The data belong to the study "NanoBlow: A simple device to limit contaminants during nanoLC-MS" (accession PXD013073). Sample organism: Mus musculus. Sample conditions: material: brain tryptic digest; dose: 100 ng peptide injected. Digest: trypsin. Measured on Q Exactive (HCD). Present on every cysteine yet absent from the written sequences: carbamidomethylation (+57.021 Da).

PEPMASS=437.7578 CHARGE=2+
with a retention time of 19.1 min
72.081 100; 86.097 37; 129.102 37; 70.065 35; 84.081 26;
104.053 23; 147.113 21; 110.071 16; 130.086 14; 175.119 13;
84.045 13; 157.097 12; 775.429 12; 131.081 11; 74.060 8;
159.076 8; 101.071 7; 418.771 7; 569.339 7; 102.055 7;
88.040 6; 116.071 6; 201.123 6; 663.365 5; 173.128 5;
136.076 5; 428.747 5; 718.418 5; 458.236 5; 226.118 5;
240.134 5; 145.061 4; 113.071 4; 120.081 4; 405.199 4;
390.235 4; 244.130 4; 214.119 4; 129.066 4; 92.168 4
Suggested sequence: VGSLQATAK [secure, 99%]
Modified residues: none
Calculated mass: 873.4920 Da
Precursor mass error: +10.4 ppm
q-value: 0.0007
Assigned peaks:
m/z 147.113: y1
m/z 390.235: y4
m/z 775.429: y8
m/z 157.097: b2
m/z 244.130: b3
m/z 130.086: y1-NH3
m/z 201.123: y2-NH3
m/z 226.118: b3-H2O
m/z 129.102: a2
m/z 428.747: precursor-H2O^2+
m/z 145.061: internal GS
m/z 72.081: immonium V
m/z 74.060: immonium T
m/z 84.045: immonium Q-NH3
m/z 84.081: immonium K-NH3
m/z 86.097: immonium L/I
m/z 101.071: immonium Q